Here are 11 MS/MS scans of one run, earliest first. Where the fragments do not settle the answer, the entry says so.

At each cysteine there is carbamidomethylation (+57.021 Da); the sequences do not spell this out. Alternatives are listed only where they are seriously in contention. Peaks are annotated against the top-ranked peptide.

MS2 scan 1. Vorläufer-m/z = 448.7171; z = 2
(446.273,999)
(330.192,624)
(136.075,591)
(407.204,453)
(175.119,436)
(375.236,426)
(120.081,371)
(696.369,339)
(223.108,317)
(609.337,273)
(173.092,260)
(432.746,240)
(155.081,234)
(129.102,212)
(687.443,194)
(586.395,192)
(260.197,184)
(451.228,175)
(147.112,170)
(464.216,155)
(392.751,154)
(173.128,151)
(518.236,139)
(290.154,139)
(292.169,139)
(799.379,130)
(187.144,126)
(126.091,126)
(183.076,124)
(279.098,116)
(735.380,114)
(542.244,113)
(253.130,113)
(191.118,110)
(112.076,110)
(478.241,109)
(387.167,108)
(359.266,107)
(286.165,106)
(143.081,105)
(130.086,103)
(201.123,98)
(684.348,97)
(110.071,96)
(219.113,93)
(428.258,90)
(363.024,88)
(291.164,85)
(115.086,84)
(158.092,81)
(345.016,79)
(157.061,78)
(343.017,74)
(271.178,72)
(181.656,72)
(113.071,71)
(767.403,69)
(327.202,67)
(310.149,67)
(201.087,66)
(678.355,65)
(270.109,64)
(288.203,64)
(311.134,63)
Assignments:
mz,ion
253.130,y2
310.149,y3
407.204,y4
143.081,b2
290.154,b3
518.236,y5-18
115.086,a2
110.071,imm. H
120.081,imm. F
Proposed peptide: AAFAEPGPH (uncertain)

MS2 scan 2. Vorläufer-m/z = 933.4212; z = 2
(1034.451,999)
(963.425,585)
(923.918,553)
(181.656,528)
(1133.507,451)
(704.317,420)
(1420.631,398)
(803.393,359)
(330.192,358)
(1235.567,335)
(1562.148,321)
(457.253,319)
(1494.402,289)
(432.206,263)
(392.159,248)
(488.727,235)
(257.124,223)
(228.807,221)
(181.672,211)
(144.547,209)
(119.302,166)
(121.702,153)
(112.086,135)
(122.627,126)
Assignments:
mz,ion
432.206,y3
704.317,y6
803.393,y7
963.425,y8
1034.451,y9
1133.507,y10
1420.631,y13
257.124,b3
923.918,parent-18^2+
112.086,imm. R-17
Proposed peptide: QGASTGETVACVGTNPCR as its M+1 isotope (probable)
Chemical formula: C72H121N25O29S2
Calculated mass: 1863.8203 Da
From protein: Sensor protein KdpD (kdpD, P9WGL3)

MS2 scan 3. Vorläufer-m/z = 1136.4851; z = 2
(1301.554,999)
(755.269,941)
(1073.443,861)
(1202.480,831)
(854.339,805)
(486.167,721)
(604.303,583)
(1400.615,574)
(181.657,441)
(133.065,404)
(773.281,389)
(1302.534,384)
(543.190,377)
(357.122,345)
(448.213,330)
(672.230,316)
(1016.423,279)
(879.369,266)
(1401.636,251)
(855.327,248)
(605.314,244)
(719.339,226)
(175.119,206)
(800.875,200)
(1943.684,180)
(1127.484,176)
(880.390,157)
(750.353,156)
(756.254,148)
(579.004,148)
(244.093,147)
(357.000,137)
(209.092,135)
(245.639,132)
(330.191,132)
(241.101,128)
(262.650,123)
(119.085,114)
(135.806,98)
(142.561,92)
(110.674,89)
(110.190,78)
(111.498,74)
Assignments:
mz,ion
175.119,y1
448.213,y4
604.303,y6
719.339,y7
879.369,y8
1016.423,y9
1073.443,y10
1202.480,y11
1301.554,y12
1400.615,y13
750.353,y14^2+
800.875,y15^2+
357.122,b3
486.167,b4
543.190,b5
672.230,b6
773.281,b7
755.269,b7-18
756.254,b7-17
854.339,b8-18
855.327,b8-17
1127.484,parent-18^2+
Proposed peptide: CVN[Ammonia-loss]EGETVVVEGHCDGVSADR (favoured)

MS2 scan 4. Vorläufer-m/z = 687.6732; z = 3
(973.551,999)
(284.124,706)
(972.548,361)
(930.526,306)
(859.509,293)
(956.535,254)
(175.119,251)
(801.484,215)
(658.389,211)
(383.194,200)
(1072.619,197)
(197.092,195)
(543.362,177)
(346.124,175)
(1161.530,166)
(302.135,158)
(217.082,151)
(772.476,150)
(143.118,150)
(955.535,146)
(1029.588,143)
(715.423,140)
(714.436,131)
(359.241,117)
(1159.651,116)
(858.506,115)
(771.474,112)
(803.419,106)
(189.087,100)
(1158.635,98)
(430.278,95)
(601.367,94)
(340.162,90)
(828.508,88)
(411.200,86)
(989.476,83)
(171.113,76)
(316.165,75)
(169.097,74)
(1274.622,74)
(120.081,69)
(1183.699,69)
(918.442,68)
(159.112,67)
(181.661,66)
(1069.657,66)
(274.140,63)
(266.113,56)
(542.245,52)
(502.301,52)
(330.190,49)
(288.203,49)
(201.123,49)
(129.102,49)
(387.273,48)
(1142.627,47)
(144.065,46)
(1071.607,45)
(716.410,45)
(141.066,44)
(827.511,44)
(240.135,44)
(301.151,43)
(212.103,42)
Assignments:
mz,ion
175.119,y1
803.419,y7
918.442,y8
989.476,y9
1161.530,y11
1274.622,y12
171.113,b2
143.118,a2
120.081,imm. F
Proposed peptide: AVVSDPAFIGDAN[Deamidated]GFSVHTR (probable)
Chemical formula: C91H137N25O30
Calculated mass: 2059.9963 Da
Precursor mass error: +0.7 ppm
From protein: Biotin-dependent acyl-coenzyme A carboxylase alpha3 subunit (accA3, P96890)

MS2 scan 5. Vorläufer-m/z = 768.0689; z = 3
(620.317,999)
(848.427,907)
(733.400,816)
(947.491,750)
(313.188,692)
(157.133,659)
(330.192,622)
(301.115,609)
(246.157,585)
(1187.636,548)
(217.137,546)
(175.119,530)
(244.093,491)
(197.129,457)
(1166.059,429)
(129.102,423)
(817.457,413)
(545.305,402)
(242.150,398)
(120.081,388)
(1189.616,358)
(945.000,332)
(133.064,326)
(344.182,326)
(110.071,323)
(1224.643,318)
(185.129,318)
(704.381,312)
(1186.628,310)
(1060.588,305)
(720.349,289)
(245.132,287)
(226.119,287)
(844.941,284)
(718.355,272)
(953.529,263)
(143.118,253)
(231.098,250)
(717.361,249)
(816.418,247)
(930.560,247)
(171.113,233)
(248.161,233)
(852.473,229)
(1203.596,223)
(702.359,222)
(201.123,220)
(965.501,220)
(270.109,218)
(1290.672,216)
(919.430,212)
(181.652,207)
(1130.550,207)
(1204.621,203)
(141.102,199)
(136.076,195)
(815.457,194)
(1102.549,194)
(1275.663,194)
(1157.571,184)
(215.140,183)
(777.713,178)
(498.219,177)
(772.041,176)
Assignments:
mz,ion
175.119,y1
246.157,y2
815.457,y7
1186.628,y10
244.093,b2
301.115,b3
110.071,imm. H
1187.636,y10 13C
Proposed peptide: DQGISITAEVTPHHLLLDDAR as its M+1 isotope (uncertain)

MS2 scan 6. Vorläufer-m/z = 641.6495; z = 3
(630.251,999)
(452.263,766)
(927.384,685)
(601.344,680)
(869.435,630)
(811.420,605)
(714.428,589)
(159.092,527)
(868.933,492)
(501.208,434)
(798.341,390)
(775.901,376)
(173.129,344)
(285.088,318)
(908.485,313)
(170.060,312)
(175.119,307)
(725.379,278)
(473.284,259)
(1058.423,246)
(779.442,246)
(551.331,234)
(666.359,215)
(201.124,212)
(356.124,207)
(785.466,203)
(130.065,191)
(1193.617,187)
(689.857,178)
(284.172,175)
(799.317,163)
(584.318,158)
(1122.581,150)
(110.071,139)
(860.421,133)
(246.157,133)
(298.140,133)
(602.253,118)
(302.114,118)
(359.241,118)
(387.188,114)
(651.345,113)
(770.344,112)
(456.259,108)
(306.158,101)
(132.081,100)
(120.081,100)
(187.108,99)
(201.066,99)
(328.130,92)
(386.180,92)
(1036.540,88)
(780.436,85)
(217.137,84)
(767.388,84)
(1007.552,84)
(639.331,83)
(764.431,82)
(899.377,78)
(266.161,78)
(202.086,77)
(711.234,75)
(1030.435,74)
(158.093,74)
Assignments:
mz,ion
175.119,y1
246.157,y2
359.241,y3
473.284,y4
601.344,y5
714.428,y6
785.466,y7
639.331,y11^2+
689.857,y12^2+
725.379,y13^2+
775.901,y14^2+
811.420,y15^2+
868.933,y16^2+
302.114,b2
158.093,y1-17
456.259,y4-17
584.318,y5-17
767.388,y14-17^2+
860.421,y16-17^2+
159.092,imm. W
869.435,y16^2+ 13C
Proposed peptide: WDATATELNNALQNLAR plus a sodium ion in place of a proton (+21.982 Da), site not determined (probable)
From protein: 6 kDa early secretory antigenic target (esxA, P9WNK7)

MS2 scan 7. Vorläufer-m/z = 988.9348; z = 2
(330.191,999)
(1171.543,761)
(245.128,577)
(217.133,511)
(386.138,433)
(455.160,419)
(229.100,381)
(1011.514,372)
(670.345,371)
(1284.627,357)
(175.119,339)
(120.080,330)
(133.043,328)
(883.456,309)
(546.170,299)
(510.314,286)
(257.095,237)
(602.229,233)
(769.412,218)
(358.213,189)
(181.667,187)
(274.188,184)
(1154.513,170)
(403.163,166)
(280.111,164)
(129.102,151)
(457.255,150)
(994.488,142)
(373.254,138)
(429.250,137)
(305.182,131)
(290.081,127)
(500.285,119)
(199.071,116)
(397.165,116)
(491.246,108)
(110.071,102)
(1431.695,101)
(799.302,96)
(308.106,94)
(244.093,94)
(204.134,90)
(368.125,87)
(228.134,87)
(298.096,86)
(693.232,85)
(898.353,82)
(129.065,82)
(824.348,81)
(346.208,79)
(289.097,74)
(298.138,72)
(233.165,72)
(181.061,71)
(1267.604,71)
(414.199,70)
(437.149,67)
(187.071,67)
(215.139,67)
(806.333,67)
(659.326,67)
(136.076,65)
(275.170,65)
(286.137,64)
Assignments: no assignments
Proposed peptide: unknown

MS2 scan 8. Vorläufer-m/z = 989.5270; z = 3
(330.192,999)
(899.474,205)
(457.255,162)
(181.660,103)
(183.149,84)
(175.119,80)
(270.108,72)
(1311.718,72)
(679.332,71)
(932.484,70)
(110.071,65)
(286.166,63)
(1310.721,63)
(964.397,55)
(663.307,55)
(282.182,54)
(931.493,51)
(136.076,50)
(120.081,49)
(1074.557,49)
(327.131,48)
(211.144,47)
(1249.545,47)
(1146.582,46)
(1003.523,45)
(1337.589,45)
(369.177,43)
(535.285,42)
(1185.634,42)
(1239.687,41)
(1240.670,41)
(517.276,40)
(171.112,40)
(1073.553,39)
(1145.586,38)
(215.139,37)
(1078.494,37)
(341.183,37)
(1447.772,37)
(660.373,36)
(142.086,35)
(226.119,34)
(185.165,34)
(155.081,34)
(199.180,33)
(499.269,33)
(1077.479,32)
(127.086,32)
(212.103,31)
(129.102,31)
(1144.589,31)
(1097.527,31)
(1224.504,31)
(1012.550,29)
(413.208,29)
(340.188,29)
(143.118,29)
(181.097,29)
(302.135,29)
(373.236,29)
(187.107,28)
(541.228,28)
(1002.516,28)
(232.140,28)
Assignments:
mz,ion
175.119,y1
899.474,y7
1012.550,y8
1239.687,y10
1310.721,y11
1447.772,y12
1185.634,y20^2+
932.484,y25^3+
171.112,b2
1073.553,b21-18^2+
143.118,a2
110.071,imm. H
1311.718,y11 13C
Proposed peptide: AVGPGDVIVTTELEHHANLIPWQELAR as its M+1 isotope (probable)
Chemical formula: C133H209N37O40
Calculated mass: 2964.5458 Da
From protein: Probable cysteine desulfurase (csd, P9WQ69)

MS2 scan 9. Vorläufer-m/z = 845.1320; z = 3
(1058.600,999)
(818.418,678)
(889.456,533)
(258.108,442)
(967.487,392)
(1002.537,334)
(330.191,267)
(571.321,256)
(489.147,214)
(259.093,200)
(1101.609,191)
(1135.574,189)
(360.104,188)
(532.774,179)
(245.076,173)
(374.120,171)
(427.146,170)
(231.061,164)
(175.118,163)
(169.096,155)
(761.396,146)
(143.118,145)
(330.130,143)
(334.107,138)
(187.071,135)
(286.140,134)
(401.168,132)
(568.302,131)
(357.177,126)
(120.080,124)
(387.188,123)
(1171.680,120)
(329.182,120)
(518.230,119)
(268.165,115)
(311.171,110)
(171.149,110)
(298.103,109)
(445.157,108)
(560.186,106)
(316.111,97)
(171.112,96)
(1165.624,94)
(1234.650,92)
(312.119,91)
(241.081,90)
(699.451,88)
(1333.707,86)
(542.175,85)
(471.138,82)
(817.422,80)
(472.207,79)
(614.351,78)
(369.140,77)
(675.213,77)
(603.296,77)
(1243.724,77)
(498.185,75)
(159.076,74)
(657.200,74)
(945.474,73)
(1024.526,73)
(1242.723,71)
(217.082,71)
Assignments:
mz,ion
175.118,y1
571.321,y5
761.396,y6
818.418,y7
889.456,y8
1002.537,y9
1101.609,y10
1165.624,b12
1333.707,b14
171.149,a2
268.165,internal PAV
Proposed peptide: VVPGTALQGNLDPAVVLAGW[Trp->Kynurenin]PAVER (uncertain)

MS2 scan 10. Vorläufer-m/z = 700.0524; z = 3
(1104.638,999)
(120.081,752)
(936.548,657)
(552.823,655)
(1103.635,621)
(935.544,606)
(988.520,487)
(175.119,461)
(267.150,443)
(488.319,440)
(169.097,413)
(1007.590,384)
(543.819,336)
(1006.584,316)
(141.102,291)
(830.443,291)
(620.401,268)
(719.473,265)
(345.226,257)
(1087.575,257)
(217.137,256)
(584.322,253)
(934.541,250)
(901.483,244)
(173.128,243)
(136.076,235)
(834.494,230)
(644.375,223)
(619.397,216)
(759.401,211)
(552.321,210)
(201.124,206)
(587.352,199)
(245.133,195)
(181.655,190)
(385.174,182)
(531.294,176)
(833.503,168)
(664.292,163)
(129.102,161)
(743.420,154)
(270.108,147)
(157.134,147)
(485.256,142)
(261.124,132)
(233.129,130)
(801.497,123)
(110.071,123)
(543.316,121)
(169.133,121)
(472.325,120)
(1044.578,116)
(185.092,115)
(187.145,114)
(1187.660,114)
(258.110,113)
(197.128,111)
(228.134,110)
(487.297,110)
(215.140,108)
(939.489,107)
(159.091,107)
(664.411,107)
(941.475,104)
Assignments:
mz,ion
175.119,y1
345.226,y3
531.294,y5
644.375,y6
759.401,y7
830.443,y8
901.483,y9
988.520,y10
1087.575,y11
245.133,b2
743.420,b7
217.137,a2
Proposed peptide: MLLASLNPAVVSAADIADAVR as its M+1 isotope (secure)
Chemical formula: C91H157N25O29S
Calculated mass: 2096.1300 Da
From protein: Probable fatty-acid-CoA ligase FadD36 (Fatty-acid-CoA synthetase) (Fatty-acid-CoA synthase) (fadD36, O05295)

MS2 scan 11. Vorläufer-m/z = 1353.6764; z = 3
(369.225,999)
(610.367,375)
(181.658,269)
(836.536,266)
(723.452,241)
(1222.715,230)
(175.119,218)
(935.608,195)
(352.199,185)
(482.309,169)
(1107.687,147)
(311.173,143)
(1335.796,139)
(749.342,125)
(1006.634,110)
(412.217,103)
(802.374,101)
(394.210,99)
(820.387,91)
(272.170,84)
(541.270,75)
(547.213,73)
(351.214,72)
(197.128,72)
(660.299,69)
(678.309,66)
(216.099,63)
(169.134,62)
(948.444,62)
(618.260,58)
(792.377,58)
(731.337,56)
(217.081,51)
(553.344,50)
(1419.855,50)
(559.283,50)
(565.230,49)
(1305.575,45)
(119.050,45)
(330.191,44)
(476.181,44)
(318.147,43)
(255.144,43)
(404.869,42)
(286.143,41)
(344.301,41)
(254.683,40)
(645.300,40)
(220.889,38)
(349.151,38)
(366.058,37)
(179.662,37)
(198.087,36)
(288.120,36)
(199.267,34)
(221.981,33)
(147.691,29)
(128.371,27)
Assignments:
mz,ion
175.119,y1
272.170,y2
369.225,y3
482.309,y4
553.344,y5
610.367,y6
723.452,y7
836.536,y8
935.608,y9
1006.634,y10
1107.687,y11
1222.715,y12
1335.796,y13
217.081,b2
565.230,b5
678.309,b6
749.342,b7
820.387,b8
948.444,b10
255.144,y2-17
351.214,y3-18
352.199,y3-17
476.181,b4-18
547.213,b5-18
660.299,b6-18
731.337,b7-18
802.374,b8-18
169.134,internal VP-28
197.128,internal VP
198.087,internal NT-18
216.099,internal NT
288.120,internal DTA
311.173,internal PVN
349.151,internal W[Trp->Kynurenin]SA
412.217,internal PVNT
Proposed peptide: DTW[Trp->Kynurenin]SALAAAGLDSVPVNTFSYYDQM[Oxidation]LDTAVLLGALPPR (probable)
Chemical formula: C182H280N44O59S
Calculated mass: 4057.9983 Da
Precursor mass error: +2.2 ppm
From protein: 5-methyltetrahydropteroyltriglutamate--homocysteine methyltransferase (metE, P9WK07)

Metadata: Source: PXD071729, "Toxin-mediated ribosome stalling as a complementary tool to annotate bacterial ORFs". The sample was obtained from Mycobacterium tuberculosis H37Rv. Cultures induced with anhydrotetracycline 36 h, labelled with azidohomoalanine 12 h; newly synthesized proteins captured on alkyne click-chemistry resin, on-column trypsin digestion; label-free LC-MS/MS on Orbitrap Eclipse. The enzyme used for digestion was trypsin. The spectra were recorded on Orbitrap Eclipse.